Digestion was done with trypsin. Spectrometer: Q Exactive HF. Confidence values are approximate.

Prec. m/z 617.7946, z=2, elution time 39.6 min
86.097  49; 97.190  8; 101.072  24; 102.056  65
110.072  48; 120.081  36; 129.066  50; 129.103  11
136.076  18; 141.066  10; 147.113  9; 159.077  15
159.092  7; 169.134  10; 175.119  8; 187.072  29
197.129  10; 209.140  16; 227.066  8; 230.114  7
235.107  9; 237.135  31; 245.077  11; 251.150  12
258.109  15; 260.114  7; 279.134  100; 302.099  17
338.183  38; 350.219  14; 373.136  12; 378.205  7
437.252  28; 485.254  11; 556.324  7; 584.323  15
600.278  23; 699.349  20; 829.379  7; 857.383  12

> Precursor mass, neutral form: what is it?
Evaluating 2 × (m/z − 1.00728) gives 1233.575 Da.

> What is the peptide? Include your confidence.
1) AGEDFSIHVPY - 98%

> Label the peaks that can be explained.
279.134: y2, 102.056: E immonium, 129.066: b2, 86.097: L/I immonium, 110.072: H immonium, 338.183: internal-SIH, 120.081: F immonium, 237.135: internal-HV, 187.072: internal-GE, 437.252: internal-SIHV, 101.072: a2, 136.076: Y immonium, 302.099: internal-GED, 209.140: internal-HV-CO, 159.077: internal-GE-CO, 258.109: b3, 350.219: internal-IHV, 857.383: b8, 251.150: internal-IH, 373.136: b4, 485.254: internal-FSIH, 245.077: internal-ED, 169.134: internal-VP-CO, 197.129: internal-VP, 235.107: internal-FS, 227.066: internal-ED-H2O, 230.114: a3, 378.205: y3

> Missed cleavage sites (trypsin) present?
It has none.

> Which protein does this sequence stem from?
non-specific serine/threonine protein kinase (GEV33_009698, A0A8J6LAL0, Tenebrio molitor), residues 6497 to 6507.